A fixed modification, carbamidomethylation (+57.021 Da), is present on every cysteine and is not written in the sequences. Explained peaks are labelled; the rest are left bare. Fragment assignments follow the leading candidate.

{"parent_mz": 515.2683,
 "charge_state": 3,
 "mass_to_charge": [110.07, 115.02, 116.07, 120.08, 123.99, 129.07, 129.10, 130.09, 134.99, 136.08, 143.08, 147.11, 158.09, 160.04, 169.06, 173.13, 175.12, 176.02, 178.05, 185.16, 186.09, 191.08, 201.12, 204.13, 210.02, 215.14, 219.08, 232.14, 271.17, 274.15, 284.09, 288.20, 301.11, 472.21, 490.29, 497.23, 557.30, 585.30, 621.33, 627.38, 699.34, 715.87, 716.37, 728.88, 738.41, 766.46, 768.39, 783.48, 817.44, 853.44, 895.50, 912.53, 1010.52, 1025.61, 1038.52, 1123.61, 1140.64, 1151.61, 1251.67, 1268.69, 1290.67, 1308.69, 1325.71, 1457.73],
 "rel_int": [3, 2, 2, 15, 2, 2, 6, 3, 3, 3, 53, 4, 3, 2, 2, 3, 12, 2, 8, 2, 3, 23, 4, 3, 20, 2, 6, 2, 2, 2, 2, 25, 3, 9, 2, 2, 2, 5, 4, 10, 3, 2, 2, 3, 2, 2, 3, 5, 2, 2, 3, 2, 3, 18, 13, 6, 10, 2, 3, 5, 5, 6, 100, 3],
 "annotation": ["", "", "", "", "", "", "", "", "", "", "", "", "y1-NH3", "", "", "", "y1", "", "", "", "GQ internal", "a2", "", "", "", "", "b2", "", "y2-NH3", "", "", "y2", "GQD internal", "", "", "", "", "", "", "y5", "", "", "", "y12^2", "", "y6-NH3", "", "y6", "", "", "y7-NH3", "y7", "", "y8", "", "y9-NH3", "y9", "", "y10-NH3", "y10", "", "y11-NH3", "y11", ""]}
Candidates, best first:
1) SMGQDLERPLELR (almost certain)
Modified residues: none
Calculated mass: 1542.7824 Da
Mass error: +0.4 ppm
Intensity explained: 54%
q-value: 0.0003
Source protein: Desmoglein-1 (DSG1, Q02413)
Residues: 132-144
Taxon: Homo sapiens

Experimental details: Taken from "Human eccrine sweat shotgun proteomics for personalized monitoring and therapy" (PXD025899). Origin (species): Homo sapiens. Sample conditions: material: eccrine sweat; clinical group: healthy. Peptides were generated by digestion with trypsin. Spectra were acquired on Q Exactive Plus. Fragment peaks have been charge-reduced to 1+ wherever their charge could be determined.